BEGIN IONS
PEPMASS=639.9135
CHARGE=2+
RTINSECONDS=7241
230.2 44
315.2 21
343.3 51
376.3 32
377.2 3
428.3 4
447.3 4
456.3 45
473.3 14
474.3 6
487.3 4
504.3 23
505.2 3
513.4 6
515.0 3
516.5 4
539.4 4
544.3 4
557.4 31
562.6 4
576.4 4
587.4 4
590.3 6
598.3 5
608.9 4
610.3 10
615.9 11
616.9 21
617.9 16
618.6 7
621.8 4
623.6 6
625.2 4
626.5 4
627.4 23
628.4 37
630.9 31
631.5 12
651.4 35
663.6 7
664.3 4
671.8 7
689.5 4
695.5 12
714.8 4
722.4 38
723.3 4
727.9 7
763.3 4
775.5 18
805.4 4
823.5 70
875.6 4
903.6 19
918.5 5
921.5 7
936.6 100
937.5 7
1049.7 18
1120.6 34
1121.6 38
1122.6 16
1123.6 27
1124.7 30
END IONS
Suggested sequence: [TMT6plex]-ILTAFQK[TMT6plex], high, 99%
Formula: C55[13C]8H105N11[15N]2O14
Error: +0.9 ppm
Explained intensity: 58%
Cleavages seen: 6 of 6
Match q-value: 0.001
Taxon: Homo sapiens
Order taken from the database: none
Fragment ions: 315.2 [a1] | 343.3 [b1] | 376.3 [y1] | 377.2 [y1 iso1] | 428.3 [a2] | 456.3 [b2] | 487.3 [y2-17] | 504.3 [y2] | 505.2 [y2 iso1] | 539.4 [b3-18] | 557.4 [b3] | 610.3 [b4-18] | 628.4 [b4] | 630.9 [parent-18^2] | 651.4 [y3] | 722.4 [y4] | 723.3 [y4 iso1] | 775.5 [b5] | 805.4 [y5-18] | 823.5 [y5] | 875.6 [a6] | 903.6 [b6] | 918.5 [y6-18] | 936.6 [y6] | 937.5 [y6 iso1]

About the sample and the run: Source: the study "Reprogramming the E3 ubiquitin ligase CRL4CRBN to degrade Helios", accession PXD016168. Taxonomy: Homo sapiens. The sample: run type: fraction series; strain: Jurkat; material: cells; health: T-cell acute lymphoblastic leukemia cell line; time: 4 hours; tmt channels: vehicle (DMSO) x3, ALV1 1 µM, ALV2 1 µM; fraction: 6. Digestion was done with trypsin. Data were collected with CID fragmentation on Orbitrap Fusion Lumos. Fragments were measured at unit resolution, so match them within 0.5 m/z.